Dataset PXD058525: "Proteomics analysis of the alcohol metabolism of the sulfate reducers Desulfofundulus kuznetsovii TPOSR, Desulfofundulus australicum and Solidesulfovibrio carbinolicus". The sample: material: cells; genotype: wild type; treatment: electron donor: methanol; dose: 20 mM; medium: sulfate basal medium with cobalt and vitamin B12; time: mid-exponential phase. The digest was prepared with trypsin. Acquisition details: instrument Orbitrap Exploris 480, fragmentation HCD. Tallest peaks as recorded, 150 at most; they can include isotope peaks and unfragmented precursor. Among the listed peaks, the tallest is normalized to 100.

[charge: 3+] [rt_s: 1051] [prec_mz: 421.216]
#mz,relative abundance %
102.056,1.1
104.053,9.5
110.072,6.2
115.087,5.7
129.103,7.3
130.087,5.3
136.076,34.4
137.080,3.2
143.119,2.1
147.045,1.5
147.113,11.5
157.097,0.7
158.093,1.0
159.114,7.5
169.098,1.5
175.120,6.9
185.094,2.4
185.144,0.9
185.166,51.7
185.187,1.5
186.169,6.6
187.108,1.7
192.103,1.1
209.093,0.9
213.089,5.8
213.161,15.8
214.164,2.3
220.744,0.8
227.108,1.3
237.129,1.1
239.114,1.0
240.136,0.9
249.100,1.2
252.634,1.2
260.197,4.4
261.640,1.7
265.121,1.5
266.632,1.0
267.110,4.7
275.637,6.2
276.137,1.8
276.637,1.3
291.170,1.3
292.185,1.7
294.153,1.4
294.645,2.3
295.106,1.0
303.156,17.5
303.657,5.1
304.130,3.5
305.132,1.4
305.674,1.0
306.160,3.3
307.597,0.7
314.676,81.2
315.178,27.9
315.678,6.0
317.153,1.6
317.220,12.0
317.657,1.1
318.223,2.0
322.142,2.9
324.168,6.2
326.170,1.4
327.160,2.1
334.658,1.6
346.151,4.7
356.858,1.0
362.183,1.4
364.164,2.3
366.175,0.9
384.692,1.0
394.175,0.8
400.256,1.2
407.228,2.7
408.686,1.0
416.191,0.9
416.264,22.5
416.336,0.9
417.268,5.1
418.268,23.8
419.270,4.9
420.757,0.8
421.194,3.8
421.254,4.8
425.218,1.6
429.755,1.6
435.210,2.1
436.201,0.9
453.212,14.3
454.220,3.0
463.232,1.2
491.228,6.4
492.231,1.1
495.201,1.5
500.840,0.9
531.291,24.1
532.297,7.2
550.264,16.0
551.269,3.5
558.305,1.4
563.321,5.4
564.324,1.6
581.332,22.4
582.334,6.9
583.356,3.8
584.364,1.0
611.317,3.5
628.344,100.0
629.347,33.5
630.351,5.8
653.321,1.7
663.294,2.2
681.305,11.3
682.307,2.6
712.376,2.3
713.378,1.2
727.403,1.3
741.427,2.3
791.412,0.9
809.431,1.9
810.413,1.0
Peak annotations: y1+ +K 147.113; y2+ +L 260.197; y3+ +G 317.220; y3++ 159.114; y4+ +T 418.268; y5+ +Y 581.332; y5++ 291.170; y6+ +M 712.376; y7+ +P 809.431; b2+ +SV 187.108; b3+ +H 324.168; b4+ +E 453.212; b4++ 227.108; b5+ +P 550.264; b5++ 275.637; b6+ +M 681.305; y1-H2O+ 129.103; y1-NH3+ 130.087; y4-H2O+ 400.256; y5-H2O+ 563.321; y7-H2O+ 791.412; b2-H2O+ 169.098; b3-H2O+ 306.160; b5-H2O++ 266.632; b6-H2O+ 663.294; a4+ 425.218; internal YTG-H2O 304.130; internal YTG 322.142; internal HEP-H2O 346.151; internal HEP 364.164; internal VHEP 463.232; internal HEPM 495.201; immonium E 102.056; immonium M 104.053; immonium H 110.072; immonium Y 136.076; immonium Y M+1 137.080; b5++ M+1 276.137; b5++ M+2 276.637; internal YTG-H2O M+1 305.132; y3+ M+1 318.223; y4+ M+1 419.270; b5+ M+1 551.269; y5-H2O+ M+1 564.324; y5+ M+1 582.334; b6+ M+1 682.307; y6+ M+1 713.378
Top candidate: SVHEPMYTGLK
Probability correct: 99%
Mods: none | Chemical formula: C56H88N14O17S | Calculated mass: 1260.6173 Da | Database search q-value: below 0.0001 | From protein: ATP synthase subunit alpha (atpA, A0A4P6HP40) | Location: 141-151 | Measured neutral mass: 1260.626 Da | Order not shown by the fragments: S1-V2